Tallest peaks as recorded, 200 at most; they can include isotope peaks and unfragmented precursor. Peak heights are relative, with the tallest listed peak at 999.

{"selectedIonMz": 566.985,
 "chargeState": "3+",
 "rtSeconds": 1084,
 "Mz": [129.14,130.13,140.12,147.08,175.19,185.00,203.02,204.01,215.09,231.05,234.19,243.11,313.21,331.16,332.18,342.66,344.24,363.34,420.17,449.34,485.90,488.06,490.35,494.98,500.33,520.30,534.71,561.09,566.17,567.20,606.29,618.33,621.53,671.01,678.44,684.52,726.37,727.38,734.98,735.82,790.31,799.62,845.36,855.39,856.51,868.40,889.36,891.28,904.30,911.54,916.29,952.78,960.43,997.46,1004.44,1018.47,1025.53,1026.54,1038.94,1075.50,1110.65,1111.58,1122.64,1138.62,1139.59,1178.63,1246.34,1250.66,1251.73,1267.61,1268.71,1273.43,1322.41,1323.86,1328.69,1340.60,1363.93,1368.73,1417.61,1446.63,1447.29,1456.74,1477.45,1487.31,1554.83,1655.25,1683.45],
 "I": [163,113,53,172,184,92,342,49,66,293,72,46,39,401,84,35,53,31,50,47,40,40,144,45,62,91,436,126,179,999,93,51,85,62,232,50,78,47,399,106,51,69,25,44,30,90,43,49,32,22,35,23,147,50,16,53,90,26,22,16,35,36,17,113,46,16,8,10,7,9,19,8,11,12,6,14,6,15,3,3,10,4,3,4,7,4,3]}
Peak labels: 147.08 y1 | 234.19 y2 | 331.16 y3 | 618.33 y6 | 621.53 y11^2 | 678.44 y12^2 | 734.98 y13^2 | 490.35 y13^3 | 799.62 y14^2 | 231.05 b2 | 344.24 b3 | 855.39 b7 | 1368.73 b12 | 129.14 y1-H2O | 313.21 y3-H2O | 500.33 y5-NH3 | 1110.65 y10-H2O | 1111.58 y10-NH3 | 203.02 a2 | 561.09 parent-H2O^3 | 856.51 b7+i
Top hit: TELNLRKPETSVPSK
Confidence in the match: very high, 99%
Mods: none
Formula: C73H127N21O25
Matched intensity: 40%
Bonds covered: 9 of 14

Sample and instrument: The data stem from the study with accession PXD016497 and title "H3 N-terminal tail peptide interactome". In terms of species, the sample is from Xenopus laevis. The sample: material: egg extract; extract: biotinylated H3.3 N-terminal tail peptide pull-down, streptavidin beads. The proteins had been digested by trypsin. Instrument: Orbitrap Fusion; fragmentation: HCD. Fragments were measured at unit resolution, so match them within 0.5 m/z.